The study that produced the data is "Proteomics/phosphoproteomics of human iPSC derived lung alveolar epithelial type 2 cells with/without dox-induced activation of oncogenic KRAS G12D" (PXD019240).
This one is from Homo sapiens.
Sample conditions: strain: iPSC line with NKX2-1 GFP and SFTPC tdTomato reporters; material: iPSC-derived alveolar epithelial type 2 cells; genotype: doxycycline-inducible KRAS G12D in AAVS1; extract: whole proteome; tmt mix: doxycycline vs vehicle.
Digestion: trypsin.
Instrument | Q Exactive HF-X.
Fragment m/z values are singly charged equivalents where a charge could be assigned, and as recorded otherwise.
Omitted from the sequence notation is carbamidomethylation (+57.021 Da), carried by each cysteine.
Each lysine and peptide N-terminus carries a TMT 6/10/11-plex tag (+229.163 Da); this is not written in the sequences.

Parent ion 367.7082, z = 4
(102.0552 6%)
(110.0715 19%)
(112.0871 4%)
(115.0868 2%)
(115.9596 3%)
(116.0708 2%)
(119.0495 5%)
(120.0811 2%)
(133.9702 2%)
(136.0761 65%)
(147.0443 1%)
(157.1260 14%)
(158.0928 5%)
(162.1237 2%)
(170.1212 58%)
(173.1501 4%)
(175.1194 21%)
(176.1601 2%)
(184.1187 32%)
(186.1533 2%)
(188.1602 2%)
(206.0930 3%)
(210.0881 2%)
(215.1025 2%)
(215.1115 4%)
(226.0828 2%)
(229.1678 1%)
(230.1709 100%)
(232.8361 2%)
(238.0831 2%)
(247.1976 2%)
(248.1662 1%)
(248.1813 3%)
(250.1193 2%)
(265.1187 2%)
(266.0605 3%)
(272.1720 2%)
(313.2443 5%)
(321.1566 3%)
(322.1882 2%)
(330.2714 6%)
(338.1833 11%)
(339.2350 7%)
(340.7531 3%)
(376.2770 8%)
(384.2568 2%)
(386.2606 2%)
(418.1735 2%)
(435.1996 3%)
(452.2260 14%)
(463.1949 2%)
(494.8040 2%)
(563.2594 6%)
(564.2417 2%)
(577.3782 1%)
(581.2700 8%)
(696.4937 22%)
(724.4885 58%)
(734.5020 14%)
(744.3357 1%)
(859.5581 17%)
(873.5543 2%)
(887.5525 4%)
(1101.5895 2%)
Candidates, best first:
* HKYENYR (0.99)
Calculated monoisotopic mass: 1466.8036 Da; Bond coverage: 6 of 6; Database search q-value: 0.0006; From protein: Zinc finger protein 644 (ZNF644, Q9H582)
Fragment matches:
| m/z | ion |
|---|---|
| 102.0552 | imm E |
| 110.0715 | imm H |
| 112.0871 | imm R-NH3 |
| 136.0761 | imm Y |
| 158.0928 | y1-NH3 |
| 175.1194 | y1 |
| 184.1187 | b1(2+) |
| 230.1709 | tag ion |
| 321.1566 | y2-NH3 |
| 338.1833 | y2 |
| 339.2350 | a1 |
| 435.1996 | y3-NH3 |
| 452.2260 | y3 |
| 563.2594 | y4-H2O |
| 564.2417 | y4-NH3 |
| 581.2700 | y4 |
| 696.4937 | a2 |
| 724.4885 | b2 |
| 744.3357 | y5 |
| 859.5581 | a3 |
| 887.5525 | b3 |
| 1101.5895 | y6 |